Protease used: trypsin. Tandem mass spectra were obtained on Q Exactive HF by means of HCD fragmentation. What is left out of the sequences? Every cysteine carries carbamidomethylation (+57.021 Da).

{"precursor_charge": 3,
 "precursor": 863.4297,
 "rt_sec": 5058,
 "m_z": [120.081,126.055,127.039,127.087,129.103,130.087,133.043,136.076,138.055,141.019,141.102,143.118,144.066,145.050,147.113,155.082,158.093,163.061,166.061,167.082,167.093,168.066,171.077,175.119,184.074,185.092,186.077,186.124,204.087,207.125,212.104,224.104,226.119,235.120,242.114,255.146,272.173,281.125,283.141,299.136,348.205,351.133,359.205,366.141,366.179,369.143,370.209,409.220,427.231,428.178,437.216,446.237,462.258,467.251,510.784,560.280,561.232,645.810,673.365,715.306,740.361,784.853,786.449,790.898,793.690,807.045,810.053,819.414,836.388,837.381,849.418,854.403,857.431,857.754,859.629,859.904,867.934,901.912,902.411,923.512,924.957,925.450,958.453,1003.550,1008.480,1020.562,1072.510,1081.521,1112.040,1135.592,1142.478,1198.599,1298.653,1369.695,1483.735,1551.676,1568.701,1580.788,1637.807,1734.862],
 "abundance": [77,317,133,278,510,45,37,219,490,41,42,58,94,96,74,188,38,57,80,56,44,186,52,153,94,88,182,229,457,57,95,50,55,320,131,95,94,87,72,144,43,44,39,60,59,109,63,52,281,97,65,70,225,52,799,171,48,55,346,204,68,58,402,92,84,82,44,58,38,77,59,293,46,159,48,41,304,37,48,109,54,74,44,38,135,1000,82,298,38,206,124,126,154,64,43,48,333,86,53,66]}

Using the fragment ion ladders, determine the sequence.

The precursor's neutral mass is 2587.267 Da, given m/z 863.4297 and charge 3+.

The y ladder begins at 19.018 (water plus a proton) and is read from the C-terminus:
y1 175.119: +156.101 = R
y2 272.173: +97.054 = P
y3 359.205: +87.032 = S
y4 446.237: +87.032 = S
y5 560.280: +114.043 = N
y6 673.365: +113.085 = L/I
y7 786.449: +113.084 = L/I
y8 923.512: +137.063 = H
y9 1020.562: +97.050 = P
y10 1135.592: +115.030 = D
y11 1298.653: +163.061 = Y
y12 1369.695: +71.042 = A
y13 1483.735: +114.040 = N
y14 1580.788: +97.053 = P
y15 1637.807: +57.019 = G
y16 1734.862: +97.055 = P
MH+ - last y ion: 853.41 = a stretch of undetermined residues

b series, read from the N-terminus, beginning at a proton (1.007):
b2 155.082: +154.075 = a mass that would fit G + P
b3 242.114: +87.032 = S
b4 299.136: +57.022 = G
b5 427.231: +128.095 = K
b 740.361: +313.130 = a stretch of undetermined residues
b 854.403: +114.042 = N
b 1008.480: +154.077 = a mass that would fit G + P
b 1568.701: +560.221 = a stretch of undetermined residues

Sequence with mass gaps: <154.075>SGK<313.130>NPGPNAYDPHLLNSSPR. Mass does not tell L from I, so L stands for either.

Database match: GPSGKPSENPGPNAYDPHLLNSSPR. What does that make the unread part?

154.075: GP, 154.074 by calculation
313.130: PSE, 313.127 by calculation
The whole peptide comes to 2587.242 Da, against 2587.267 measured.

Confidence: 0.99
Assigned peaks: 127.09 a2, 136.08 immonium Y, 155.08 b2, 158.09 y1-NH3, 167.08 internal PS-H2O, 175.12 y1, 185.09 internal PS, 186.12 internal GK, 207.13 internal PH-CO, 212.10 internal NP, 224.10 b3-H2O, 235.12 internal PH, 242.11 b3, 255.15 y2-NH3, 272.17 y2, 281.13 b4-H2O, 283.14 internal PNA, 299.14 b4, 348.21 internal PHL, 359.21 y3, 366.18 internal NPGP, 370.21 internal PSGK, 409.22 b5-H2O, 427.23 b5, 428.18 internal PSEN, 437.22 internal PGPNA, 446.24 y4, 462.26 y8^2, 510.78 y9^2, 560.28 y5, 561.23 internal PNAYD, 645.81 b14^2, 673.37 y6, 740.36 b8, 784.85 b16^2, 786.45 y7, 790.90 y14^2, 819.41 y15^2, 836.39 b9-H2O, 837.38 b9-NH3, 854.40 b9, 857.75 p-NH3^3, 867.93 y16^2, 901.91 b18^2, 902.41 b18^2 13C, 923.51 y8, 924.96 y17^2, 958.45 b19^2, 1008.48 b11, 1020.56 y9, 1072.51 y20-H2O^2, 1081.52 y20^2, 1135.59 y10, 1298.65 y11, 1369.70 y12, 1483.74 y13, 1551.68 b16-NH3, 1568.70 b16, 1580.79 y14, 1637.81 y15, 1734.86 y16